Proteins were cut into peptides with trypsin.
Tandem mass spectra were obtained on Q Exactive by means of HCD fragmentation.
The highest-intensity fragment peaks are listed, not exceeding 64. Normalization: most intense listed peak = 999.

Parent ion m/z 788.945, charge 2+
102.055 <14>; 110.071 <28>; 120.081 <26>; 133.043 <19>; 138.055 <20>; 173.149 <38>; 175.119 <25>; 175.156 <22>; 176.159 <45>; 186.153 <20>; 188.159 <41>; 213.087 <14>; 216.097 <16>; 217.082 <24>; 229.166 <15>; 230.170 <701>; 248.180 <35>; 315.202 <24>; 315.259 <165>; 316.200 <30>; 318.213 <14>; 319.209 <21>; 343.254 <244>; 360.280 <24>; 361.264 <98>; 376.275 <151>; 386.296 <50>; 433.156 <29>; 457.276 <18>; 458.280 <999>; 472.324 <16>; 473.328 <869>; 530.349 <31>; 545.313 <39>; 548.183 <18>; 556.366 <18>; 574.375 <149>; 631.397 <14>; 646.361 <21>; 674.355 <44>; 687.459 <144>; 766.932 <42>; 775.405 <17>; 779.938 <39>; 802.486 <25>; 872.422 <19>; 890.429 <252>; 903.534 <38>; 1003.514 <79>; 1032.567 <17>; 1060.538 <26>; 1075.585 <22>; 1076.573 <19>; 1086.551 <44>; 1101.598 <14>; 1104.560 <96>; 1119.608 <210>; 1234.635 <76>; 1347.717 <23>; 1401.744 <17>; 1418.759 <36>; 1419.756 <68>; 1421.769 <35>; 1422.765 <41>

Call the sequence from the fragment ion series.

Precursor record: m/z 788.945 | charge 2+ | neutral mass 1575.875 Da.

y series, C-terminal residue first, counted from water plus a proton (19.018):
y1 376.275: +357.257 = K(+229.16)
y2 473.328: +97.053 = P
y3 574.375: +101.047 = T
y4 687.459: +113.084 = L/I
y5 802.486: +115.027 = D
y6 903.534: +101.048 = T
y7 1032.567: +129.033 = E
y8 1119.608: +87.041 = S
y9 1234.635: +115.027 = perhaps D
Delta mass, final y ion to intact peptide (MH+): 342.25 = L/I with the terminal +229.16

Reading the b ions from the N-terminus, with a proton (1.007) as the start:
b1 343.254: +342.247 = L/I with the terminal +229.16
b2 458.280: +115.026 = perhaps D
b3 545.313: +87.033 = S
b4 674.355: +129.042 = E
b5 775.405: +101.050 = T
b6 890.429: +115.024 = D
b7 1003.514: +113.085 = L/I
b8 1104.560: +101.046 = T
From the final b ion to the whole peptide (MH+ minus water): 454.31 = a gap that fits K(+229.16) + P (order open)

Reading, N- to C-terminus: (+229.16)-L<gap 115.026>SETDLTPK(+229.16) (unresolved stretches are given as masses). Mass does not tell L from I, so L stands for either.

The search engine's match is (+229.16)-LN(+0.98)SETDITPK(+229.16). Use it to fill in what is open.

115.026 = N(+0.98) (calculated 115.027)
Total: 1575.876 Da calculated, 1575.875 Da from the precursor.

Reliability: confident
Annotation:
y1: 376.275
y2: 473.328
y3: 574.375
y4: 687.459
y5: 802.486
y6: 903.534
y7: 1032.567
y8: 1119.608
y9: 1234.635
b1: 343.254
b2: 458.280
b3: 545.313
b4: 674.355
b5: 775.405
b6: 890.429
b7: 1003.514
b8: 1104.560
y3-H2O: 556.366
y8-H2O: 1101.598
b6-H2O: 872.422
b8-H2O: 1086.551
a1: 315.259
a4: 646.361
a8: 1076.573
parent-H2O(2+): 779.938
SE internal: 217.082
N(+0.98)SET internal: 433.156
E immonium: 102.055
tag ion: 230.170